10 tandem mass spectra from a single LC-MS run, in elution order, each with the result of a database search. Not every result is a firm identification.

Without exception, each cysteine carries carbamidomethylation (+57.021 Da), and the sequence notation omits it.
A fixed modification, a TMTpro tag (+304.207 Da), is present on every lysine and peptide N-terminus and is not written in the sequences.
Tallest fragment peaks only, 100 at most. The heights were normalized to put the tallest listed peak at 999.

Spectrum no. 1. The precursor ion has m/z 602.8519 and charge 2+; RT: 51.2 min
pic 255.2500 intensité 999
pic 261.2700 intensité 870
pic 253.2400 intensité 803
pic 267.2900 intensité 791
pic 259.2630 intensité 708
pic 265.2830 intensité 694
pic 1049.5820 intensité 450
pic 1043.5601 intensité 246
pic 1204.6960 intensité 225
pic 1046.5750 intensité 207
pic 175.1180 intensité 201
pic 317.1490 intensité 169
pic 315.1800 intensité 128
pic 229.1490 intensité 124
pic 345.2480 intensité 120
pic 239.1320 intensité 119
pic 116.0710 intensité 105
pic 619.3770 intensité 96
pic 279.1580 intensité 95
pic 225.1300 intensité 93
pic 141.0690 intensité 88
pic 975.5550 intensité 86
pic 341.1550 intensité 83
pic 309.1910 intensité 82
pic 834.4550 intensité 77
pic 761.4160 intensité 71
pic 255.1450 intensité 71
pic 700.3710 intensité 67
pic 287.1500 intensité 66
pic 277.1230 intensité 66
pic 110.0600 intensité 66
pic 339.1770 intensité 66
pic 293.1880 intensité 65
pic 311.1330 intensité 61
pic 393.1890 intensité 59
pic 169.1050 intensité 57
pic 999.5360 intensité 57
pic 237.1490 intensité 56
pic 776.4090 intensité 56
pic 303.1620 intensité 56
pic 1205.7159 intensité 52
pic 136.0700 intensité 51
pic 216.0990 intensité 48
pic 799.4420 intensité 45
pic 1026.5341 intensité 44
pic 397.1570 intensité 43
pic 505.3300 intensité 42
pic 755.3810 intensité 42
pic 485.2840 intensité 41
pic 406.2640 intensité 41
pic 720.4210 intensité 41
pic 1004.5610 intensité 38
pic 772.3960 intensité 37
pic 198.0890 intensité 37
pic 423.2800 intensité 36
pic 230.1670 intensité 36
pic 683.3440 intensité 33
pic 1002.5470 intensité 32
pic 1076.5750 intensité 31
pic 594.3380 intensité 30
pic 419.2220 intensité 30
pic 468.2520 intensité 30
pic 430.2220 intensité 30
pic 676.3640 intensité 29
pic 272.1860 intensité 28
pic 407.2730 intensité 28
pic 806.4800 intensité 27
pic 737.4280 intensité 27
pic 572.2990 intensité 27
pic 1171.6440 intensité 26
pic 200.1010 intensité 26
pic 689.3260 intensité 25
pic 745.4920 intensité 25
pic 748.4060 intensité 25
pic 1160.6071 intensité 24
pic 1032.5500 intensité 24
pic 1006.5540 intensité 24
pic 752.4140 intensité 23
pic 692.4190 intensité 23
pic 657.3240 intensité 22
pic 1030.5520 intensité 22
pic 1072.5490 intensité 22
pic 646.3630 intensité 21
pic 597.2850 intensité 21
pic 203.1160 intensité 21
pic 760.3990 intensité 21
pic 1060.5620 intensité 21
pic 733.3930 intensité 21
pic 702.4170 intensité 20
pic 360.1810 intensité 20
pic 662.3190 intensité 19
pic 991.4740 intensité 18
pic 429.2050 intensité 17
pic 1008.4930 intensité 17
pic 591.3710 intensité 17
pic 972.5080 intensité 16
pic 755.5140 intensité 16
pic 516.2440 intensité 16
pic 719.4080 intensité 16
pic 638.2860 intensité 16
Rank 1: TVNTNVPR (confidence 0.70)
Assignments:
m/z 175.1180: y(1)
m/z 255.1450: y(2)-17
m/z 406.2640: b(1)
m/z 468.2520: y(4)-17
m/z 485.2840: y(4)
m/z 505.3300: b(2)
m/z 591.3710: a(3)
m/z 594.3380: parent-17^2
m/z 619.3770: b(3)
m/z 683.3440: y(6)-17
m/z 700.3710: y(6)
m/z 702.4170: b(4)-18
m/z 720.4210: b(4)
m/z 799.4420: y(7)
m/z 834.4550: b(5)
m/z 1204.6960: parent

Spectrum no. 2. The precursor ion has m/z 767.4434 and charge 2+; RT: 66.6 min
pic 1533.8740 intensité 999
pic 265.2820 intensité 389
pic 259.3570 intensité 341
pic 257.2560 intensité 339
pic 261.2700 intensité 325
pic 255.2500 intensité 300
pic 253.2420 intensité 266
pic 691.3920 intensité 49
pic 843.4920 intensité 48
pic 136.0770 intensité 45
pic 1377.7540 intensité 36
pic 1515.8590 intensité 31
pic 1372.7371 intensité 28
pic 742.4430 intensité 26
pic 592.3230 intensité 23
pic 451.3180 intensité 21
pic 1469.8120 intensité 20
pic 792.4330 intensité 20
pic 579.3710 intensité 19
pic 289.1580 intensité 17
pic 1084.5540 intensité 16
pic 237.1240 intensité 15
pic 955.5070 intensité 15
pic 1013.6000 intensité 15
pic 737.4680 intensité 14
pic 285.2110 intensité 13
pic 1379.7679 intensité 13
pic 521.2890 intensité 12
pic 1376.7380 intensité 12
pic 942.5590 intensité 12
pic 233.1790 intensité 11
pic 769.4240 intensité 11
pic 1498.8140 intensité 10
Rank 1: SEAVTYQK (confidence 0.90)
Chemical formula: C56[13C]14H114N12[15N]4O21
Monoisotopic mass: 1532.8696 Da
Assignments:
m/z 136.0770: imm(Y)
m/z 451.3180: y(1)
m/z 521.2890: b(2)
m/z 579.3710: y(2)
m/z 592.3230: b(3)
m/z 691.3920: b(4)
m/z 742.4430: y(3)
m/z 792.4330: b(5)
m/z 843.4920: y(4)
m/z 942.5590: y(5)
m/z 955.5070: b(6)
m/z 1013.6000: y(6)
m/z 1533.8740: parent

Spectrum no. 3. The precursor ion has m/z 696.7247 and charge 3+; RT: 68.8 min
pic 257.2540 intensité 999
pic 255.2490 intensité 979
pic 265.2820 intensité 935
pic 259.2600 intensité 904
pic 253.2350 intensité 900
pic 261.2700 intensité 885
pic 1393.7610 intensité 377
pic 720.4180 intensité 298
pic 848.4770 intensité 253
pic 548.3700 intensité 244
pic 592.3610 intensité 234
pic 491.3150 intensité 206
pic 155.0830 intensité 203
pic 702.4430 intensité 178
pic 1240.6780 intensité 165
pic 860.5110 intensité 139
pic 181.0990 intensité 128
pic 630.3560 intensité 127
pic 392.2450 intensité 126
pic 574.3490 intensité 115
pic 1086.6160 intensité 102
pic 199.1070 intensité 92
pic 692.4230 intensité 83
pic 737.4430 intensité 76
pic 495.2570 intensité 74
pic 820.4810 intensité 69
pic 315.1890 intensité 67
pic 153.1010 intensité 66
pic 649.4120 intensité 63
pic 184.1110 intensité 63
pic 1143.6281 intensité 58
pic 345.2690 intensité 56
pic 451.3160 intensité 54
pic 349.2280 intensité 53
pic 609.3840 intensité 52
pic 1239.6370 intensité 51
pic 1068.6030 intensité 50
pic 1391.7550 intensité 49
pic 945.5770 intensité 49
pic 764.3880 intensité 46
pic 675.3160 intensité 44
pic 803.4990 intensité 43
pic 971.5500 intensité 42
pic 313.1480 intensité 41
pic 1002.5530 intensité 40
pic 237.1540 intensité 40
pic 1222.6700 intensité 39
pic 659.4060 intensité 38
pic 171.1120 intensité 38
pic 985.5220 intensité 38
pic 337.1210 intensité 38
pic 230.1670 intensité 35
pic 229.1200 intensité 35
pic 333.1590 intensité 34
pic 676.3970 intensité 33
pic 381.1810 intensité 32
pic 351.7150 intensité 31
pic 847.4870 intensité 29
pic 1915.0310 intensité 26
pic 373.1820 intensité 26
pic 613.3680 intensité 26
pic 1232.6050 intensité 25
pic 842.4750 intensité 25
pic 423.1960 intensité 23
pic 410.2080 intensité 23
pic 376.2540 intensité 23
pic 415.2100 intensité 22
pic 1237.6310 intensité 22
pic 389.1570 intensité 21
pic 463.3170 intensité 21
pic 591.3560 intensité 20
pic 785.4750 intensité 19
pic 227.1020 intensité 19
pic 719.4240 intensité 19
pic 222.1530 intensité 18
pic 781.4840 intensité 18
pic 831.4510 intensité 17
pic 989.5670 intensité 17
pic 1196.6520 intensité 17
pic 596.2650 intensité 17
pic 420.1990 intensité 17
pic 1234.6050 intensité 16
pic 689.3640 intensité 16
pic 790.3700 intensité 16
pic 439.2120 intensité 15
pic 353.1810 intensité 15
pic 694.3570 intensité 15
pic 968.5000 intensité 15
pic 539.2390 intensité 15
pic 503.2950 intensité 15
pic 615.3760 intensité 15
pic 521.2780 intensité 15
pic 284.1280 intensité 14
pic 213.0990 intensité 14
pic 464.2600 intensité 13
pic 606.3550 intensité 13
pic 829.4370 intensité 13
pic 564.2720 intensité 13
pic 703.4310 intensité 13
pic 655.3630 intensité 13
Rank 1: SVTQQPGPEGT[-18.0106]ATPK (confidence 0.70); alternatively SVTQQPGPEGTAT[-18.0106]PK (confidence 0.10)
The fragments leave the site open.
Assignments under the best match:
m/z 313.1480: int(GT[-18.0106]AT)
m/z 353.1810: int(T[-18.0106]ATP)
m/z 392.2450: b(1)
m/z 451.3160: y(1)
m/z 463.3170: a(2)
m/z 491.3150: b(2)
m/z 548.3700: y(2)
m/z 574.3490: b(3)-18
m/z 592.3610: b(3)
m/z 649.4120: y(3)
m/z 692.4230: a(4)
m/z 702.4430: y(4)-18
m/z 703.4310: y(4)-17
m/z 720.4180: b(4)
m/z 785.4750: y(5)-18
m/z 803.4990: y(5)
m/z 820.4810: a(5)
m/z 831.4510: b(5)-17
m/z 848.4770: b(5)
m/z 860.5110: y(6)
m/z 971.5500: y(7)-18
m/z 985.5220: b(7)-17
m/z 989.5670: y(7)
m/z 1002.5530: b(7)
m/z 1068.6030: y(8)-18
m/z 1086.6160: y(8)
m/z 1143.6281: y(9)
m/z 1222.6700: y(10)-18
m/z 1240.6780: y(10)

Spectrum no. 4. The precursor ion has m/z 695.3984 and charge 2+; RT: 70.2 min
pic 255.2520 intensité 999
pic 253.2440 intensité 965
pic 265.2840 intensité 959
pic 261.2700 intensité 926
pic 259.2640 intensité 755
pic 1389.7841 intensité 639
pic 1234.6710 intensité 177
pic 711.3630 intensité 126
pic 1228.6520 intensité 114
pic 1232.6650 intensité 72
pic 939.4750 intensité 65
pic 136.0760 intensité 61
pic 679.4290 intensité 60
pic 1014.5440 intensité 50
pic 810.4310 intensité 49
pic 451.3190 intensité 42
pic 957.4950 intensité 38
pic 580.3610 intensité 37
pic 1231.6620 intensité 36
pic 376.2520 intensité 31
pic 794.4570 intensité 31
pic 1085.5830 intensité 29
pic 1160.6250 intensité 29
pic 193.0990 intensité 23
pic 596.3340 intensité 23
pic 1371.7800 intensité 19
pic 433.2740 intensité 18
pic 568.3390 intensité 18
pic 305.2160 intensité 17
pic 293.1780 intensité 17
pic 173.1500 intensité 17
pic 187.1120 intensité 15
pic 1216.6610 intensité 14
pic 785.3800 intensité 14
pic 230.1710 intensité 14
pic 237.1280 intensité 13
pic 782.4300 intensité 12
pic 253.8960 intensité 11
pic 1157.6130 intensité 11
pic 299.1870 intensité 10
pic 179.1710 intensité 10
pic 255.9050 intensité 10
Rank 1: AGYDVEK (confidence 0.90)
Chemical formula: C50[13C]14H102N10[15N]4O19
Monoisotopic mass: 1388.7797 Da
Assignments:
m/z 136.0760: imm(Y)
m/z 305.2160: cleaved tag
m/z 376.2520: b(1)
m/z 433.2740: b(2)
m/z 451.3190: y(1)
m/z 568.3390: a(3)
m/z 580.3610: y(2)
m/z 596.3340: b(3)
m/z 679.4290: y(3)
m/z 711.3630: b(4)
m/z 794.4570: y(4)
m/z 810.4310: b(5)
m/z 939.4750: b(6)
m/z 1014.5440: y(6)
m/z 1389.7841: parent

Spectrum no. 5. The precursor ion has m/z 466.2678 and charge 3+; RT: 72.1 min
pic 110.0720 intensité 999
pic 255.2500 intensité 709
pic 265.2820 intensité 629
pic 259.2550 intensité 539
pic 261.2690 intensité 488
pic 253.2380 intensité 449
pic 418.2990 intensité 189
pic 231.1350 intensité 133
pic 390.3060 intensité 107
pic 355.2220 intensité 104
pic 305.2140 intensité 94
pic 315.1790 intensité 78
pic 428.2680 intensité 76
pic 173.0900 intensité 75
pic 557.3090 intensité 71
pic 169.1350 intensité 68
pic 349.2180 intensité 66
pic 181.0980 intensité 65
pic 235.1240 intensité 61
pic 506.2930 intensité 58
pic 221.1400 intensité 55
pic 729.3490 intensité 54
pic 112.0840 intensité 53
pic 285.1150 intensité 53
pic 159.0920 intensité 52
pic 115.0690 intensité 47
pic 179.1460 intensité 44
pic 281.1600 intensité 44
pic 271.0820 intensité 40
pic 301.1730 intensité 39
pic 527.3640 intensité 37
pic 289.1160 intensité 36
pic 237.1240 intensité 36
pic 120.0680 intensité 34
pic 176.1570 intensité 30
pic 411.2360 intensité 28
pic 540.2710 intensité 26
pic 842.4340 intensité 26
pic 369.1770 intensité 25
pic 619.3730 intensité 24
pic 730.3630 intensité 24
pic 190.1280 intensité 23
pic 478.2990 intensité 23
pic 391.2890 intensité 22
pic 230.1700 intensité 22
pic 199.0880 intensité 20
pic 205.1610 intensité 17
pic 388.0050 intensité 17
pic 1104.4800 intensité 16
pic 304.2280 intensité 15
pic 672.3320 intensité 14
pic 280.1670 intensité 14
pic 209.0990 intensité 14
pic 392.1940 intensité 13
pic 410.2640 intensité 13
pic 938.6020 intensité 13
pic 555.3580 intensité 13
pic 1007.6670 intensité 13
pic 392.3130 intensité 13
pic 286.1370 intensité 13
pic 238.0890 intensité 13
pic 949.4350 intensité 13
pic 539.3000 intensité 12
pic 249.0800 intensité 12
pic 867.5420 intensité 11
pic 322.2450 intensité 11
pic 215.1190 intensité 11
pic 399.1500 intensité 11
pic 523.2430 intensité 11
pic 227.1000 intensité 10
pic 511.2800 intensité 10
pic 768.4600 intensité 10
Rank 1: LHIGDEPVGR (confidence 0.75)
Assignments:
m/z 110.0720: imm(H)
m/z 305.2140: cleaved tag
m/z 390.3060: a(1)
m/z 399.1500: int(GDEP)
m/z 411.2360: y(4)-17
m/z 418.2990: b(1)
m/z 428.2680: y(4)
m/z 527.3640: a(2)
m/z 539.3000: y(5)-18
m/z 540.2710: y(5)-17
m/z 555.3580: b(2)
m/z 557.3090: y(5)
m/z 672.3320: y(6)
m/z 729.3490: y(7)
m/z 842.4340: y(8)

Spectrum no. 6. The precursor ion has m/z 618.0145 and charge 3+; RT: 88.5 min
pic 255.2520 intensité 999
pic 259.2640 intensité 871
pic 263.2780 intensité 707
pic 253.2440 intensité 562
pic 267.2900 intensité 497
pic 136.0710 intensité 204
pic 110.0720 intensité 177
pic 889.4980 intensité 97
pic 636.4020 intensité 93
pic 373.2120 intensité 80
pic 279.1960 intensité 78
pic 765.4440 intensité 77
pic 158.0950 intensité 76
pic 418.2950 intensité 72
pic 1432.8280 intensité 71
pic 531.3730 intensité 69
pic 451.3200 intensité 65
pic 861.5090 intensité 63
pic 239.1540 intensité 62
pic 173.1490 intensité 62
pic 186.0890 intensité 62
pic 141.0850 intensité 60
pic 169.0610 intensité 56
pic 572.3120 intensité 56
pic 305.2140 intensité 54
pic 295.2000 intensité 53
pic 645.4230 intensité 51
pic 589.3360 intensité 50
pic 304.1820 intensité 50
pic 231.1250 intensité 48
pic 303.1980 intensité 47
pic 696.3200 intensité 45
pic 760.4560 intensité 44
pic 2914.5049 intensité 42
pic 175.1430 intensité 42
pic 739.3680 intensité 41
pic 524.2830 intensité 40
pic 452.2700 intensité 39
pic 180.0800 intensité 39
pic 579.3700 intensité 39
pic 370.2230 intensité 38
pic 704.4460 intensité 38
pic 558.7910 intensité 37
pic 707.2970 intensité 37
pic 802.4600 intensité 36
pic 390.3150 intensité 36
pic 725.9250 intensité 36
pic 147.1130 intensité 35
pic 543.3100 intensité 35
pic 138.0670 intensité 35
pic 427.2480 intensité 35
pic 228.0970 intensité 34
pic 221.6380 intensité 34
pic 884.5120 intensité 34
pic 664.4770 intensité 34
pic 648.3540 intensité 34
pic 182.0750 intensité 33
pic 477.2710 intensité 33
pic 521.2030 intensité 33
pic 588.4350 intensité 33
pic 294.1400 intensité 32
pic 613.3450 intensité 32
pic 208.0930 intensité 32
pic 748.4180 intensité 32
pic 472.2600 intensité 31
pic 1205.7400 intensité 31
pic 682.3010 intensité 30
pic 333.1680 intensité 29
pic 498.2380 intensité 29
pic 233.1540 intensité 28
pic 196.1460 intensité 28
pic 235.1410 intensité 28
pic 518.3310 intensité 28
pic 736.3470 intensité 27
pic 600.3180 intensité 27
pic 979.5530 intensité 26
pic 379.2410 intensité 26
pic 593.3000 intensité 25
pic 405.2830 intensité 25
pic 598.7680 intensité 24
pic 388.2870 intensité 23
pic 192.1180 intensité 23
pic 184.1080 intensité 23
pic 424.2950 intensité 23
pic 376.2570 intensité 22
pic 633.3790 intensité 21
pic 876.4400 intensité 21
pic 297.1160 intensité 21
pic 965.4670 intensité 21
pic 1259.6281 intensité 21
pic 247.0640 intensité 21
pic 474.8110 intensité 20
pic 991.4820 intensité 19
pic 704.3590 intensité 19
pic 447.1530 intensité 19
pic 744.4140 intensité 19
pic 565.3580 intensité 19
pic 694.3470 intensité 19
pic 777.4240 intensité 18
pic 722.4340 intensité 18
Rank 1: LIGGDETPEGQK (confidence 0.90)
Chemical formula: C68[13C]14H136N16[15N]4O27
Monoisotopic mass: 1851.0235 Da
Assignments:
m/z 305.2140: cleaved tag
m/z 418.2950: b(1)
m/z 451.3200: y(1)
m/z 531.3730: b(2)
m/z 579.3700: y(2)
m/z 636.4020: y(3)
m/z 645.4230: b(4)
m/z 748.4180: y(4)-17
m/z 760.4560: b(5)
m/z 765.4440: y(4)
m/z 889.4980: b(6)

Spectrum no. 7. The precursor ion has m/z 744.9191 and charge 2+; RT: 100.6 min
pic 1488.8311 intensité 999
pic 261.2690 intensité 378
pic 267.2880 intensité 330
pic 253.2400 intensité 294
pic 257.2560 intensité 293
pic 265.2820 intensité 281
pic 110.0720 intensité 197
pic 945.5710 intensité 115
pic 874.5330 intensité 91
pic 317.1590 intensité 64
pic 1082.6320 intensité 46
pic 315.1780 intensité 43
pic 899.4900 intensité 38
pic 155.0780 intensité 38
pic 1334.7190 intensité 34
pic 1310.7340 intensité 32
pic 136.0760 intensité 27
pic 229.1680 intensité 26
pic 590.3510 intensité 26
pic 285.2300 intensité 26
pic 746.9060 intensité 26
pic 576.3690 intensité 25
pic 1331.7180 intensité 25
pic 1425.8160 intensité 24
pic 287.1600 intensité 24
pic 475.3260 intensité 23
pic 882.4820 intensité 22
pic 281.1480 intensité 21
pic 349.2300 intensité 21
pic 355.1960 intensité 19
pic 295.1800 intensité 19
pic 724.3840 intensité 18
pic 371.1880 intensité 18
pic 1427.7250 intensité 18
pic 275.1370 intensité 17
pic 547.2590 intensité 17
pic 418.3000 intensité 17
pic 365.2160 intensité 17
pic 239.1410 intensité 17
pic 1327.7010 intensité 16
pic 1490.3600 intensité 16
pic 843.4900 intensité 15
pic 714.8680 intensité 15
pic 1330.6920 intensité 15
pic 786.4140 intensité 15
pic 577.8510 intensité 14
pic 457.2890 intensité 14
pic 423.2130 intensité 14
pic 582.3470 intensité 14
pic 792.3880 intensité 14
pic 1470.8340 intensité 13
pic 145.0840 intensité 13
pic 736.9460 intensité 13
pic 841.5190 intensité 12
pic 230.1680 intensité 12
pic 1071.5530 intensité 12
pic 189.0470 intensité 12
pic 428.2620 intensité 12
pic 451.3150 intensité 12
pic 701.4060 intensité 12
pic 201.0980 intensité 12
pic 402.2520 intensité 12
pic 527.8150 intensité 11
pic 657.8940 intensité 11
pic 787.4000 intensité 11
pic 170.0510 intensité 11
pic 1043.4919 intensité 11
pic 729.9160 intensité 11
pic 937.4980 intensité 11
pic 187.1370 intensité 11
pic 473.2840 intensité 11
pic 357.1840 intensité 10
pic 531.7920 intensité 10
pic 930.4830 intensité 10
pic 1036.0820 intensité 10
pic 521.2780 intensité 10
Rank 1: IGDLASAEVGPR (confidence 0.50)
Assignments:
m/z 418.3000: b(1)
m/z 428.2620: y(4)
m/z 475.3260: b(2)
m/z 590.3510: b(3)
m/z 786.4140: y(8)
m/z 843.4900: b(6)-18
m/z 882.4820: y(9)-17
m/z 899.4900: y(9)
m/z 1071.5530: y(11)
m/z 1488.8311: parent

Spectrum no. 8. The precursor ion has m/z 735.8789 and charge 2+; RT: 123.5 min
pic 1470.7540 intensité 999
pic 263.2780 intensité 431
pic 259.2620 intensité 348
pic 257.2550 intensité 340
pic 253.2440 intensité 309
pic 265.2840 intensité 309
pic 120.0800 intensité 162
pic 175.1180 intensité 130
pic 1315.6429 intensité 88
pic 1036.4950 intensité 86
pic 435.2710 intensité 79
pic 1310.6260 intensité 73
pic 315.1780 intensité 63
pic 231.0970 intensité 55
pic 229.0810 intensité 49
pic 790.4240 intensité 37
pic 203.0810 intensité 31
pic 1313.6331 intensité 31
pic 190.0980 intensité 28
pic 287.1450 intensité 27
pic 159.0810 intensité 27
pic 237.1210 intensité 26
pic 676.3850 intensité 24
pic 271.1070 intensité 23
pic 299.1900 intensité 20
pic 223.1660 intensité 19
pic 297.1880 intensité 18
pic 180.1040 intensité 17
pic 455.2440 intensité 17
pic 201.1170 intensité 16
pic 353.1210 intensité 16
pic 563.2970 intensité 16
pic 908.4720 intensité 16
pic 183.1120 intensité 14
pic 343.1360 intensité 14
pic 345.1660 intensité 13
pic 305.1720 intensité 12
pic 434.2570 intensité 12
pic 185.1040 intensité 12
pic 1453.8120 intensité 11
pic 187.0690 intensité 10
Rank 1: EELNMDLFR (confidence 0.80)
Assignments:
m/z 120.0800: imm(F)
m/z 175.1180: y(1)
m/z 434.2570: b(1)
m/z 435.2710: y(3)
m/z 563.2970: b(2)
m/z 676.3850: b(3)
m/z 790.4240: b(4)
m/z 908.4720: y(7)
m/z 1036.4950: b(6)
m/z 1470.7540: parent

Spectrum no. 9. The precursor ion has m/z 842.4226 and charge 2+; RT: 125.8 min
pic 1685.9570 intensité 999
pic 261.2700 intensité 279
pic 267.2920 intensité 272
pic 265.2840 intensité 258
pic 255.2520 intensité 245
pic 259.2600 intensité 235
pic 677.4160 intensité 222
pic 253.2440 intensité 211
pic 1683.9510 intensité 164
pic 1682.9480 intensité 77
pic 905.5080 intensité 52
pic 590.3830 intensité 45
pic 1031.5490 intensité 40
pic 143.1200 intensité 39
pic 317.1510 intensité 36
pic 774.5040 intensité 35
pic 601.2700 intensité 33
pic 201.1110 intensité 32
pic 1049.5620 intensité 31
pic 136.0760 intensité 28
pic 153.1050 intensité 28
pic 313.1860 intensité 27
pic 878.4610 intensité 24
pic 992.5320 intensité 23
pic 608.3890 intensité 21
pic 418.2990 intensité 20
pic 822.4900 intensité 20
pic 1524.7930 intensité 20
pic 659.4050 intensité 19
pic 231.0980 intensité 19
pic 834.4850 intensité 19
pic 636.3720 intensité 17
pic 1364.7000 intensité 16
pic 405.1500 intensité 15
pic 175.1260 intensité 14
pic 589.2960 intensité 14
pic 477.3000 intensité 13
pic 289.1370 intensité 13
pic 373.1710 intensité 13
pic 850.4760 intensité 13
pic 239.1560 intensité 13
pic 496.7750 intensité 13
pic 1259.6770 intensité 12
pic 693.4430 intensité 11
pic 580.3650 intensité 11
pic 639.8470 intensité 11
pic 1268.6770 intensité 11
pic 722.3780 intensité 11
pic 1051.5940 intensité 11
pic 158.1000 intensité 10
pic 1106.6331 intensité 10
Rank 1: ATLSPMSGLDSVSD (confidence 0.90)
Chemical formula: C64[13C]7H119N15[15N]2O27S
Monoisotopic mass: 1682.8358 Da
Assignments:
m/z 477.3000: b(2)
m/z 590.3830: b(3)
m/z 659.4050: b(4)-18
m/z 677.4160: b(4)
m/z 905.5080: b(6)
m/z 992.5320: b(7)
m/z 1031.5490: b(8)-18
m/z 1049.5620: b(8)
m/z 1364.7000: b(11)

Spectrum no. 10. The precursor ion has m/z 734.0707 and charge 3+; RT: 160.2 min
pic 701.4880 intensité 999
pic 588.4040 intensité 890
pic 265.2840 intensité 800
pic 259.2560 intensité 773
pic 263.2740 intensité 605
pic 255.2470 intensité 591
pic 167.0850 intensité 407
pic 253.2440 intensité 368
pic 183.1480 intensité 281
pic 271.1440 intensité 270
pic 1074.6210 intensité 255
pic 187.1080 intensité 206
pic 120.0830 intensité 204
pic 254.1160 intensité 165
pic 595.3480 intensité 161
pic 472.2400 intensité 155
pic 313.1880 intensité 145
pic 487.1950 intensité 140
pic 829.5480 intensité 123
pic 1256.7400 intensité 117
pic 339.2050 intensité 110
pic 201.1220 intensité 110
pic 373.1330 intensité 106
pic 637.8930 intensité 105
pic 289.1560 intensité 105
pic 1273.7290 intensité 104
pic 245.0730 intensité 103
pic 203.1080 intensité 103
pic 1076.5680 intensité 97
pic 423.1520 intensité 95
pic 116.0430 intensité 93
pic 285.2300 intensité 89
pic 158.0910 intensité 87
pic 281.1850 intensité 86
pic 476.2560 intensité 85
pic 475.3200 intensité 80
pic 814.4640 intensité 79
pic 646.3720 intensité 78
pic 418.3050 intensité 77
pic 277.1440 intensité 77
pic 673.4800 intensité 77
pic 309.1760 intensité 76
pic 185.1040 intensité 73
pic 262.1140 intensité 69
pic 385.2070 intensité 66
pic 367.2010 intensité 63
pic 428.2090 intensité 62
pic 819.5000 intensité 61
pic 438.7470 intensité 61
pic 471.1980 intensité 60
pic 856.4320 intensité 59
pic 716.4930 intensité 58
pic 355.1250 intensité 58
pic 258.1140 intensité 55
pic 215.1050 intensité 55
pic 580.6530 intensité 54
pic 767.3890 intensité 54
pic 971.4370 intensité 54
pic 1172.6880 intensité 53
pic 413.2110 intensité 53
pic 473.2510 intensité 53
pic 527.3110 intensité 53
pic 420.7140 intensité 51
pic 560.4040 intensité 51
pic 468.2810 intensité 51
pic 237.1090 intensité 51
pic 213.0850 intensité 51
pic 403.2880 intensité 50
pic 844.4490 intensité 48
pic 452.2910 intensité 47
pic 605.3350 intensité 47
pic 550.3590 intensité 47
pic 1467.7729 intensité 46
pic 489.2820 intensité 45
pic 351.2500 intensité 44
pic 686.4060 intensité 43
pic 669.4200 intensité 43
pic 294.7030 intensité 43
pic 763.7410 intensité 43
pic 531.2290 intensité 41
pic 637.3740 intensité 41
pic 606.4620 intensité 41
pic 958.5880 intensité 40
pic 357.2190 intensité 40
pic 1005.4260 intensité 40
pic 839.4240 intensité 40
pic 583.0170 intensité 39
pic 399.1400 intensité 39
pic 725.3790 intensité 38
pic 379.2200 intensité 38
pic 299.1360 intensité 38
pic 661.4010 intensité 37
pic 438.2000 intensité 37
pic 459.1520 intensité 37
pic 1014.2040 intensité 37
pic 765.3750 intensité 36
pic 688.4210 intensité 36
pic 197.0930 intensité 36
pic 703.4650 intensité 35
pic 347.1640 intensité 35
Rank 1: LGLIQEDVTAPSSLPIQD (confidence 0.99)
Chemical formula: C91[13C]7H163N21[15N]2O33
Monoisotopic mass: 2199.1959 Da
Assignments:
m/z 339.2050: int(PIQ)
m/z 355.1250: int(QED-18)
m/z 373.1330: int(QED)
m/z 385.2070: int(PSSL)
m/z 472.2400: y(4)
m/z 475.3200: b(2)
m/z 560.4040: a(3)
m/z 588.4040: b(3)
m/z 595.3480: int(PSSLPI)
m/z 701.4880: b(4)
m/z 829.5480: b(5)
m/z 958.5880: b(6)
m/z 1172.6880: b(8)
m/z 1273.7290: b(9)

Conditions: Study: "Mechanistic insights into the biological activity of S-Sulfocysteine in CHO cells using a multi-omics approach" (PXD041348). Biological source: Cricetulus griseus. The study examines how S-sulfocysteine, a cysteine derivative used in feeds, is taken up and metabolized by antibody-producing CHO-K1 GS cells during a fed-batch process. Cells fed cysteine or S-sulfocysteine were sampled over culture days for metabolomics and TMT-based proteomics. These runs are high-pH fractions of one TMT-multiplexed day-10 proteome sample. Sample details: run type: fraction series; strain: CHO-K1 GS; material: cells; extract: tryptic peptides, high pH reversed-phase fraction; fraction: fraction 2. The proteins underwent trypsin digestion. Source instrument: timsTOF Pro.